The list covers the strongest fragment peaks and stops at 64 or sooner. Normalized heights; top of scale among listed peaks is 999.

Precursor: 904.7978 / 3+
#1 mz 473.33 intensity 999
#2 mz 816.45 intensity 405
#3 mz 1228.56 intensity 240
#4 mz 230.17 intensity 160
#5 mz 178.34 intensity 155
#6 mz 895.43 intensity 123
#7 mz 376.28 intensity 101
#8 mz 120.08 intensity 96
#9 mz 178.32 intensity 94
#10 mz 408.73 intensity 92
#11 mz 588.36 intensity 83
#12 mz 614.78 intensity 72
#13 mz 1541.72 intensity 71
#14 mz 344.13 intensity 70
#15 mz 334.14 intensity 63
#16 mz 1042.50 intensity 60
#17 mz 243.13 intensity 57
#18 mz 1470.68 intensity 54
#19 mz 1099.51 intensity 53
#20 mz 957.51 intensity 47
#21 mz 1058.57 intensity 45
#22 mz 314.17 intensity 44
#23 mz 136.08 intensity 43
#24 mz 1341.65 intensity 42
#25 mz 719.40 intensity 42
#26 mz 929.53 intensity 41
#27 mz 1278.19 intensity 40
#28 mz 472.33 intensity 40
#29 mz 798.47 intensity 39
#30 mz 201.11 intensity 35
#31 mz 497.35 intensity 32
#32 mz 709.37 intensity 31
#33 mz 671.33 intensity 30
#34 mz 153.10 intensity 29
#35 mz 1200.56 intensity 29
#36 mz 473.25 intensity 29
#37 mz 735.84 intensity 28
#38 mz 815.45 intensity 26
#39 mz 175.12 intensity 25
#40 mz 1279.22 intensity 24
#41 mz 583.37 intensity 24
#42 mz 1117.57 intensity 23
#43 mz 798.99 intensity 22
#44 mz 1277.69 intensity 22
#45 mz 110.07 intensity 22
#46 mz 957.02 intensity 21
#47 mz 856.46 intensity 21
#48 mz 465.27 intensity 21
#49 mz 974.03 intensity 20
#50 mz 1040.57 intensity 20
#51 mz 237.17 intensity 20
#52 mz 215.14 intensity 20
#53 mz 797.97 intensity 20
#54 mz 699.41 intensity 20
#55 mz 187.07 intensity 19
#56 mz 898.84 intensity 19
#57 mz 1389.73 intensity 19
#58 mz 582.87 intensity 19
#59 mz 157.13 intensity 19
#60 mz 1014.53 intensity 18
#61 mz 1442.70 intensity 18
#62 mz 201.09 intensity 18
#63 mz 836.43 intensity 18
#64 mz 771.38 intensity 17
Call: IREYFGEFGEIEAIELPMDPK(+229.16)
Match probability: 99%
Alternatives: none
Formula: C122[13C]4H191N26[15N]O37S
Intensity explained: 78%
Cleavages seen: 15 of 20
From protein: Heterogeneous nuclear ribonucleoprotein A/B (HNRNPAB, Q99729)
Position in protein: 170-190
Protein's organism: Homo sapiens
Neutral mass: 2711.372 Da
Residues whose order the peaks leave open: I1-F5, G6-E7
Annotated peaks:
* 120.08 = immonium F
* 136.08 = immonium Y
* 187.07 = int(GE)
* 201.09 = int(EA)
* 215.14 = int(EI-CO)
* 230.17 = whole tag
* 237.17 = y2++
* 243.13 = int(EI)
* 314.17 = int(IEA)
* 334.14 = int(FGE)
* 344.13 = int(PMD)
* 376.28 = y1+
* 408.73 = y5++
* 465.27 = y6++
* 473.33 = y2+
* 588.36 = y3+
* 614.78 = b10++
* 671.33 = b11++
* 709.37 = b5+
* 719.40 = y4+
* 735.84 = b12++
* 771.38 = b13++
* 816.45 = y5+
* 895.43 = b7+
* 929.53 = y6+
* 1040.57 = y7-H2O+
* 1042.50 = b8+
* 1058.57 = y7+
* 1099.51 = b9+
* 1200.56 = a10+
* 1228.56 = b10+
* 1341.65 = b11+
* 1442.70 = a12+
* 1470.68 = b12+
* 1541.72 = b13+

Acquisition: The origin of the sample is Homo sapiens. Recorded for this sample: material: cultured cells. The digesting enzyme was trypsin. Instrument and fragmentation method: Orbitrap Fusion Lumos, HCD.